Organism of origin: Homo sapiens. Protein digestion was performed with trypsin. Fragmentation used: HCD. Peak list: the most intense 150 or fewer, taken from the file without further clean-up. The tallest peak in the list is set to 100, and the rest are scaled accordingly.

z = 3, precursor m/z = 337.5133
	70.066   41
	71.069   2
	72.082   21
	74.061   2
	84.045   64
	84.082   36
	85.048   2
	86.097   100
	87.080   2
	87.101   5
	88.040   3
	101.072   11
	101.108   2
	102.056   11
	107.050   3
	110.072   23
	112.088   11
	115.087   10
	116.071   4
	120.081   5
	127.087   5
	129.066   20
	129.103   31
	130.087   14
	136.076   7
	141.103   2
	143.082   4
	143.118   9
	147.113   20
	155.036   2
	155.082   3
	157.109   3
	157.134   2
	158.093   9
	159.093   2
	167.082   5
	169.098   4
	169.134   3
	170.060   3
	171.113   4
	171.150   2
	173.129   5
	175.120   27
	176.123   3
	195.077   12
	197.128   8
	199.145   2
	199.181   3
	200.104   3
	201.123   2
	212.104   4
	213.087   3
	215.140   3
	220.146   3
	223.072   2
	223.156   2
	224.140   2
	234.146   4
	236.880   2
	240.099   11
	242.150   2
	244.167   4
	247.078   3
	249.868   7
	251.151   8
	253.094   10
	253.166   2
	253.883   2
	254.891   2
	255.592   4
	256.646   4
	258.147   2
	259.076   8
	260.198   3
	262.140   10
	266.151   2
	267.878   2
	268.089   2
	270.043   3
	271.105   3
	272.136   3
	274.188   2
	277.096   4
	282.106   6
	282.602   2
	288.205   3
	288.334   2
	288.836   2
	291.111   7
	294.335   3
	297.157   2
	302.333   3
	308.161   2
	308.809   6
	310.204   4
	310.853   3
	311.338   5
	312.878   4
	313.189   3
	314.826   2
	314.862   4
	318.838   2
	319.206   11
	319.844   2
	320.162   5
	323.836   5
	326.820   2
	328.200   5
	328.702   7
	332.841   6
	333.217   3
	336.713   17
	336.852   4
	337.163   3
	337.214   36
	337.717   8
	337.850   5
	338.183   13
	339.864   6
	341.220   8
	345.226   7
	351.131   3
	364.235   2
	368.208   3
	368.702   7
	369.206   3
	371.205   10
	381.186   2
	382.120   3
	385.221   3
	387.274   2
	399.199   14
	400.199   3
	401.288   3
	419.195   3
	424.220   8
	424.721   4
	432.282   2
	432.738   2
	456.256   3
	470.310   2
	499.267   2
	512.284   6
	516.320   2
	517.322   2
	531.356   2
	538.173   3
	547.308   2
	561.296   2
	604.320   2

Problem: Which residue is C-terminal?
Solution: Lysine (K).

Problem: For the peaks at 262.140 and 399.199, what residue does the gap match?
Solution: That is a gap of 137.059, so it matches histidine (H) (residue mass 137.059).

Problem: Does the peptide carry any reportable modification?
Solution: No reportable modification.

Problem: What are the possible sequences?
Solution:
#1 EQQLLHDK (confidence 98%)

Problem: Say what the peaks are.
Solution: 147.113 y1+, 74.061 y1++, 262.140 y2+, 399.199 y3+, 200.104 y3++, 512.284 y4+, 256.646 y4++, 313.189 y5++, 129.103 y1-H2O+, 130.087 y1-NH3+, 381.186 y3-H2O+, 368.702 y6-NH3++, 432.738 y7-NH3++, 240.099 b2-H2O+, 102.056 a1+, 364.235 LLH internal, 84.045 imm(E-H2O), 84.082 imm(K-NH3), 86.097 imm(L/I), 88.040 imm(D), 101.072 imm(Q), 101.108 imm(K), 110.072 imm(H), 85.048 imm(E-H2O) isotope, 87.101 imm(L/I) isotope, 369.206 y6-NH3++ isotope, 400.199 y3+ isotope

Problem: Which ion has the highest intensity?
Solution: m/z 86.097 represents imm(L/I), namely the immonium ion of leucine or isoleucine.

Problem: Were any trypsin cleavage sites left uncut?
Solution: Missed sites: 0.

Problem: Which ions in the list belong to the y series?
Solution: y1, y2, y3, y4 and y5.

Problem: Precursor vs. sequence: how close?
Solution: The calculated m/z equals 337.5137; accordingly, the error equals -1.2 ppm.